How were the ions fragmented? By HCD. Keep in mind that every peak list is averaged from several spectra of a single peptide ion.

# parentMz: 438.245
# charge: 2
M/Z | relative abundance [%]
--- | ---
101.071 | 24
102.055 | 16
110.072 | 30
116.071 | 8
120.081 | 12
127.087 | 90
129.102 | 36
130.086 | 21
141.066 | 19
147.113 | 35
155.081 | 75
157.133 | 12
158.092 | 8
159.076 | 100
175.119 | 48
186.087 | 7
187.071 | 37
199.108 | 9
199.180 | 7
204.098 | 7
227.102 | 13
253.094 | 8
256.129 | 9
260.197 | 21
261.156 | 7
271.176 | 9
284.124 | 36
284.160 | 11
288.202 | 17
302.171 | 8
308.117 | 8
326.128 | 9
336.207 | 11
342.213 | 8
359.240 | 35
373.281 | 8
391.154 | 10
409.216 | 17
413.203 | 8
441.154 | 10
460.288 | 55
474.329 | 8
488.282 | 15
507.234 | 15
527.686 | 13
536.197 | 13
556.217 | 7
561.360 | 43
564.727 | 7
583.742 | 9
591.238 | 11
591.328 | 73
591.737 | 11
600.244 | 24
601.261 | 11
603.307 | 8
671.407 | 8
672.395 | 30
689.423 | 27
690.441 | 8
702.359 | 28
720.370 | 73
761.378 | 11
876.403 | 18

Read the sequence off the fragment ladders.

Precursor m/z 438.245, charge 2+, neutral mass 874.475 Da.

y ladder as read from the C-terminus, with water plus a proton (19.018) as the base:
y1 147.113: +128.095 = K
y2 260.197: +113.084 = L/I
y3 373.281: +113.084 = L/I
y4 474.329: +101.048 = T
y5 561.360: +87.031 = S
y6 689.423: +128.063 = Q
Subtracting the last y ion from MH+: 186.06 = maybe W, or A + D, or E + G; order not shown

Partial sequence: {186.06}QSTLLK. Mass does not tell L from I, so L stands for either.

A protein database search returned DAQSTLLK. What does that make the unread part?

Gap 186.06 -> DA (186.064)
The whole peptide comes to 874.476 Da, against 874.475 measured.

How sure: secure
Peak identities: 147.113 [y1]; 260.197 [y2]; 373.281 [y3]; 474.329 [y4]; 561.360 [y5]; 689.423 [y6]; 187.071 [b2]; 129.102 [y1-H2O]; 130.086 [y1-NH3]; 671.407 [y6-H2O]; 672.395 [y6-NH3]; 336.207 [y6-H2O++]; 159.076 [a2]; 284.160 [int. STL-H2O]; 302.171 [int. STL]; 101.071 [imm(Q)]